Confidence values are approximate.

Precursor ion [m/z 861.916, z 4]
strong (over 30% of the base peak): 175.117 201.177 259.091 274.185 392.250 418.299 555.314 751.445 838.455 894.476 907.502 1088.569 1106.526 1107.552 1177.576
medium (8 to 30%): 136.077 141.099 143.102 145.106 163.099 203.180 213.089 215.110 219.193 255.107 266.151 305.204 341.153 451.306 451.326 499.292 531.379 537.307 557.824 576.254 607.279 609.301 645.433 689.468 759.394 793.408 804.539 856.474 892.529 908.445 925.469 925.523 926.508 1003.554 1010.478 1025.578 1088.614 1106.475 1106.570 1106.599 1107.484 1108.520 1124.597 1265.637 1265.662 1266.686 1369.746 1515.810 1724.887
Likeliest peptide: (+304.21)-SYPVSSPNEYSLFFANC(+57.02)APDTSVSMDVR
ID confidence: 90%
Calculated mass: 3443.5957 Da
Explained intensity: 25%
Bonds covered: 8 of 27
Measured neutral mass: 3443.635 Da
Residues the ladder does not order: P3-S5, S6-E9, Y10-A18, P19-V23, S24-D26
Fragment assignments: y(2) = 274.185; b(2) = 555.314; y(10) = 1106.526; b(1) = 392.250; b(5) = 838.455; y(1) = 175.117; imm(Y) = 136.077; b(2)-18 = 537.307; y(5) = 607.279; b(9) = 1265.637

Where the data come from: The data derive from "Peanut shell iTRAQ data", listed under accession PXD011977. The sample analysed here came from Arachis hypogaea. Experimental condition: run type: fraction series; material: shell; extract: high-pH reversed-phase peptide fraction; itraq channels: mixed treatment conditions. Enzyme: trypsin. Instrument | TripleTOF 5600.